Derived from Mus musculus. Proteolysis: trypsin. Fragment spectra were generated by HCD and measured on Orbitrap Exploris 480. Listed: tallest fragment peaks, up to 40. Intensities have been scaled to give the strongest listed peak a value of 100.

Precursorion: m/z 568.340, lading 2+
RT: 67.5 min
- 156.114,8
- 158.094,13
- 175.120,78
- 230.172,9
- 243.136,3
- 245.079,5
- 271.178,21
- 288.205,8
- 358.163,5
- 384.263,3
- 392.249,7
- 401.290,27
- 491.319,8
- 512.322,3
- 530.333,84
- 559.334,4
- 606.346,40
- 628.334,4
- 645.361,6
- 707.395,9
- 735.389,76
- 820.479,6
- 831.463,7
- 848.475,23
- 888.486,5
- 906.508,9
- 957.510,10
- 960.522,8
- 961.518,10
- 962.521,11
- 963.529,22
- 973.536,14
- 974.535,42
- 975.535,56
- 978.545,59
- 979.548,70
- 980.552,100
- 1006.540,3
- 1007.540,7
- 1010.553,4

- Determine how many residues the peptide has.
  7 residues in total.

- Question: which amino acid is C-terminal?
  The residue is arginine (R).

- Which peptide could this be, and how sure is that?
  [+304.2071]-SVDEIIR, 99%

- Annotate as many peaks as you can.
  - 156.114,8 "none"
- 158.094,13 "y1-NH3"
- 175.120,78 "y1"
- 230.172,9 "none"
- 243.136,3 "EI internal"
- 245.079,5 "DE internal"
- 271.178,21 "y2-NH3"
- 288.205,8 "y2"
- 358.163,5 "DEI internal"
- 384.263,3 "y3-NH3"
- 392.249,7 "b1"
- 401.290,27 "y3"
- 491.319,8 "b2"
- 512.322,3 "y4-H2O"
- 530.333,84 "y4"
- 559.334,4 "prec-H2O(2+)"
- 606.346,40 "b3"
- 628.334,4 "y5-NH3"
- 645.361,6 "y5"
- 707.395,9 "a4"
- 735.389,76 "b4"
- 820.479,6 "a5"
- 831.463,7 "none"
- 848.475,23 "b5"
- 888.486,5 "none"
- 906.508,9 "none"
- 957.510,10 "none"
- 960.522,8 "none"
- 961.518,10 "none"
- 962.521,11 "none"
- 963.529,22 "none"
- 973.536,14 "none"
- 974.535,42 "none"
- 975.535,56 "none"
- 978.545,59 "none"
- 979.548,70 "none"
- 980.552,100 "none"
- 1006.540,3 "none"
- 1007.540,7 "none"
- 1010.553,4 "none"